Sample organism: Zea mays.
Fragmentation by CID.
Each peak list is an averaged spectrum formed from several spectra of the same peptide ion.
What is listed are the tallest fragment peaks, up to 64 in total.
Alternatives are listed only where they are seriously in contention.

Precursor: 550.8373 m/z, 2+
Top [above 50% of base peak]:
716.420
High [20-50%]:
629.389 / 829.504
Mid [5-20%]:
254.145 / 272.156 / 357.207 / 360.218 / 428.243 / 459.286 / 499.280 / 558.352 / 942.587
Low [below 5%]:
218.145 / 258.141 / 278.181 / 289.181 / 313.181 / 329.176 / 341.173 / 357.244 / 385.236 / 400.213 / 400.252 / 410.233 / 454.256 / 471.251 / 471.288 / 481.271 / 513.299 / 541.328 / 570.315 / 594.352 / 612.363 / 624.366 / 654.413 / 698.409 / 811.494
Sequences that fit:
- GTLISAVVAAAK [99%]
Formula: C49H89N13O15
Residues the ladder does not order: G1-T2, A11-K12
Peak annotations: [(218.145, "y2"), (289.181, "y3"), (360.218, "y4"), (459.286, "y5"), (558.352, "y6"), (629.389, "y7"), (716.420, "y8"), (829.504, "y9"), (942.587, "y10"), (272.156, "b3"), (385.236, "b4"), (541.328, "y6-NH3"), (612.363, "y7-NH3"), (698.409, "y8-H2O"), (811.494, "y9-H2O"), (254.145, "b3-H2O"), (454.256, "b5-H2O"), (624.366, "b7-H2O"), (357.244, "a4"), (258.141, "int(SAV)"), (313.181, "int(VAAA)"), (357.207, "int(SAVV)")]